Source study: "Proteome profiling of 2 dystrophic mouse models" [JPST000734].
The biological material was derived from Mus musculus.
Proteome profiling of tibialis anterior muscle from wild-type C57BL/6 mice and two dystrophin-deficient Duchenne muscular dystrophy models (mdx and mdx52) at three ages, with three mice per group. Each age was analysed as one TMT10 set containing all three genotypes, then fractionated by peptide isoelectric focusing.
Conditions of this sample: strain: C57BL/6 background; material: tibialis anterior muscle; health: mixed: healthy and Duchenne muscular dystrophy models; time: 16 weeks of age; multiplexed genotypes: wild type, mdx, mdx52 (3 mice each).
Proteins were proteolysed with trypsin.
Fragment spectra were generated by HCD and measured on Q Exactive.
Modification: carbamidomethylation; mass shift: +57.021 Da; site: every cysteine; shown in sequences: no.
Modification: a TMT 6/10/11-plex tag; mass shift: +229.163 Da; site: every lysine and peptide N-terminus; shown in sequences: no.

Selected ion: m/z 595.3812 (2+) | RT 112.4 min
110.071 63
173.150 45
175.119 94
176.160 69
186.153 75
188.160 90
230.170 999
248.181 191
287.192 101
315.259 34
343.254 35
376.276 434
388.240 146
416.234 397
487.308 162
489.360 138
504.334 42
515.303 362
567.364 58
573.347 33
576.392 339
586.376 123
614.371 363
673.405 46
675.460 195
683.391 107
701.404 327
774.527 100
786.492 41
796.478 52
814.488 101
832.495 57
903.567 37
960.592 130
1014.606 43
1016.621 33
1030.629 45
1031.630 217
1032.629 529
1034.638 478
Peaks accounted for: y1 +K = 376.276 | y2 +I = 489.360 | y3 +S = 576.392 | y4 +V = 675.460 | y5 +V = 774.527 | y6 +E = 903.567 | b1 +G = 287.192 | b2 +E = 416.234 | b3 +V = 515.303 | b4 +V = 614.371 | b5 +S = 701.404 | b6 +I = 814.488 | b5-H2O = 683.391 | b6-H2O = 796.478 | a2 = 388.240 | a3 = 487.308 | a5 = 673.405 | a6 = 786.492 | parent-H2O²⁺ = 586.376 | whole tag = 230.170
Top candidate: GEVVSIK
Probability correct: 99%
Modified residues: only the fixed ones | Elemental formula: C48[13C]8H98N10[15N]2O15 | Theoretical neutral mass: 1188.7484 Da | Precursor error: -0.4 ppm | Explained intensity: 66% | Protein's organism: Mus musculus